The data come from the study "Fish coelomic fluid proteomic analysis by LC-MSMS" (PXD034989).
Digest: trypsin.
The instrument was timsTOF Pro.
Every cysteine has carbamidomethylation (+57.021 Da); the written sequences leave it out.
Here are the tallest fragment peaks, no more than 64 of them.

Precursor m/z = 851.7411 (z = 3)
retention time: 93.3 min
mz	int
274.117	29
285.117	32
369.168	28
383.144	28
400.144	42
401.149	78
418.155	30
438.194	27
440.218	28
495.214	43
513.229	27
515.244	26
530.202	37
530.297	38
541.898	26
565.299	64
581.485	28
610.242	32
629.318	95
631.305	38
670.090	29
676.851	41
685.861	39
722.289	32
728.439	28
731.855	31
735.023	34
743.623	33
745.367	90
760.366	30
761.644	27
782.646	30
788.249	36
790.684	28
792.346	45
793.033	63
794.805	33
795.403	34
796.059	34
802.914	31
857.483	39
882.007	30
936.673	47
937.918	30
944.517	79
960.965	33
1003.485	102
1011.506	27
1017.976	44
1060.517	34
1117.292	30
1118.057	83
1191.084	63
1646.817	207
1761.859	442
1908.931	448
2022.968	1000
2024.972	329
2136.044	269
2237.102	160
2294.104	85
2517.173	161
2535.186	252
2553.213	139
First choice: DGSGTINFDEFLENLRPPMSSAR [secure]
PTMs: none; Formula: C109H169N31O38S; Matched intensity: 56%; Neutral mass: 2552.201 Da
Matched peaks:
y17 2022.968
y16 1908.931
y15 1761.859
y18 2136.044
y14 1646.817
y19 2237.102
y17-NH3 2+ 1003.485
y11 2+ 629.318
y7 745.367
y20 2294.104
y21 2+ 1191.084
b8 792.346
b5-H2O 400.144
y12-H2O 2+ 676.851
y12 2+ 685.861
b5 418.155
b6-H2O 513.229